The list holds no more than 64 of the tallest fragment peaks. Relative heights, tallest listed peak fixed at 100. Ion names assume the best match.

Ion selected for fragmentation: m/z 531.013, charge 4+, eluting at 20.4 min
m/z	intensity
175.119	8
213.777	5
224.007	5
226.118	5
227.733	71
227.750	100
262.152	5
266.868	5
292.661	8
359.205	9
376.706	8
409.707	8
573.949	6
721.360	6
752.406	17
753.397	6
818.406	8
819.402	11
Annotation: y7 752.406, y3 359.205, y17²⁺ 818.406, y1 175.119, y7²⁺ 376.706, y5²⁺ 292.661, y2 262.152
Peptide call: EAERPAAGTADTQAPAPQPSR (prob. 90%)
Modifications: none | Chemical formula: C87H141N29O33 | Theoretical neutral mass: 2120.0247 Da | Cleavages seen: 6 of 20 | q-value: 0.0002 | Measured neutral mass: 2120.023 Da | Stretches of unproven order: E1-R4, P5-A14, P15-A16, P17-Q18

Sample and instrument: Peptides were generated by digestion with trypsin. How were the ions fragmented? By HCD.